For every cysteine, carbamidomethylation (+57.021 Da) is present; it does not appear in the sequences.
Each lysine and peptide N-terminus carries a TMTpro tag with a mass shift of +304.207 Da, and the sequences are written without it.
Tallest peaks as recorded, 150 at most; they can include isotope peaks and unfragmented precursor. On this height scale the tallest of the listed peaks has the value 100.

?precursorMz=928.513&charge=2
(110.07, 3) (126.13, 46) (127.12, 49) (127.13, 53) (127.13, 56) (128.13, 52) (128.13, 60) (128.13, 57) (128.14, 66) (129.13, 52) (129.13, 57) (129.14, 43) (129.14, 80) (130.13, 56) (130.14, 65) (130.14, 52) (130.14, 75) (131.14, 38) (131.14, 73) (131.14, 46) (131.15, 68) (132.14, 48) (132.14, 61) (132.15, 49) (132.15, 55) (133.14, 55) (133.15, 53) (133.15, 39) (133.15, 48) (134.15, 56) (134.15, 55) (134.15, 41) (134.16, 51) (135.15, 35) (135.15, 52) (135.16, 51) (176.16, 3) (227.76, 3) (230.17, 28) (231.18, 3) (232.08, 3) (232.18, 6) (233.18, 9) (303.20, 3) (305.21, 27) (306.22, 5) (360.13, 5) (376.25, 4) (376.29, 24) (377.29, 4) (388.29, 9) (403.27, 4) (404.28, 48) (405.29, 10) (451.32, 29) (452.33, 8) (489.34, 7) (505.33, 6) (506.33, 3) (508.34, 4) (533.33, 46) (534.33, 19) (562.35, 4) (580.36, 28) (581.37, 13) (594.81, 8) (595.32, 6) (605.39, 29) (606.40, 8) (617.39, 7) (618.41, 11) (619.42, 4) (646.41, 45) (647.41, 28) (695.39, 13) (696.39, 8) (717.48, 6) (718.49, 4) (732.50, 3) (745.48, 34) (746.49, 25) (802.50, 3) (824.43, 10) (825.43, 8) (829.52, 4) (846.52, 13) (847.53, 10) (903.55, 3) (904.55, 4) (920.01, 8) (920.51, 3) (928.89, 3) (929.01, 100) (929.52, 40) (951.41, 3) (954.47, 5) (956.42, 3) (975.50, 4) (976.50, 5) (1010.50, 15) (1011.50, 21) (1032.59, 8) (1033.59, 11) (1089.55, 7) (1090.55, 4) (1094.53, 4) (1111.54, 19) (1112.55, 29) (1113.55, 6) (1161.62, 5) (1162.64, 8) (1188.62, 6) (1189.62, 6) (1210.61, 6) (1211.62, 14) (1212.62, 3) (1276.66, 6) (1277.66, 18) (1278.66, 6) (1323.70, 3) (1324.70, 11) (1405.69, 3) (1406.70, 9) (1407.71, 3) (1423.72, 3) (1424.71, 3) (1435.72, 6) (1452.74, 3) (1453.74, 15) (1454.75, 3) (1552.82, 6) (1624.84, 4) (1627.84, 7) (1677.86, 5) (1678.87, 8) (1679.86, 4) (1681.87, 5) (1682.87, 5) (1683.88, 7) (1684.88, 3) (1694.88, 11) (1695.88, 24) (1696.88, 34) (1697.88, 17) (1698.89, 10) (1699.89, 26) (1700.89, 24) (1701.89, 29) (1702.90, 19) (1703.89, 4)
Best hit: VELVTGEEDEK, probability 99%
Modifications: only the fixed ones
Formula: C68[13C]14H136N14[15N]4O29
Theoretical neutral mass: 1855.0072 Da
Bond coverage: 10 of 10
Species: Homo sapiens
Measured neutral mass: 1855.011 Da
Residues the ladder does not order: none
Labelled peaks: 126.13 reporter, 127.12 reporter, 127.13 reporter, 127.13 reporter, 128.13 reporter, 128.13 reporter, 128.13 reporter, 128.14 reporter, 129.13 reporter, 129.13 reporter, 129.14 reporter, 129.14 reporter, 130.13 reporter, 130.14 reporter, 130.14 reporter, 130.14 reporter, 131.14 reporter, 131.14 reporter, 131.14 reporter, 131.15 reporter, 132.14 reporter, 132.14 reporter, 132.15 reporter, 132.15 reporter, 133.14 reporter, 133.15 reporter, 133.15 reporter, 133.15 reporter, 134.15 reporter, 134.15 reporter, 134.15 reporter, 134.16 reporter, 135.15 reporter, 135.15 reporter, 135.16 reporter, 305.21 intact tag, 306.22 intact tag isotope, 376.29 a(1), 377.29 a(1) isotope, 404.28 b(1), 405.29 b(1) isotope, 451.32 y(1), 452.33 y(1) isotope, 505.33 a(2), 506.33 a(2) isotope, 533.33 b(2), 534.33 b(2) isotope, 562.35 y(2)-H2O, 580.36 y(2), 581.37 y(2) isotope, 618.41 a(3), 619.42 a(3) isotope, 646.41 b(3), 647.41 b(3) isotope, 695.39 y(3), 696.39 y(3) isotope, 717.48 a(4), 718.49 a(4) isotope, 745.48 b(4), 746.49 b(4) isotope, 824.43 y(4), 825.43 y(4) isotope, 846.52 b(5), 847.53 b(5) isotope, 903.55 b(6), 920.01 precursor-NH3++, 920.51 precursor-NH3++ isotope, 1010.50 y(6), 1032.59 b(7), 1111.54 y(7), 1161.62 b(8), 1210.61 y(8), 1276.66 b(9), 1323.70 y(9), 1405.69 b(10), 1435.72 y(10)-NH3, 1452.74 y(10)

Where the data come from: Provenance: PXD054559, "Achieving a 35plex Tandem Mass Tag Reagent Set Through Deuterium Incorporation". Origin (species): Homo sapiens. The sample: material: cells. Proteins were proteolysed with trypsin. Fragmentation technique: HCD.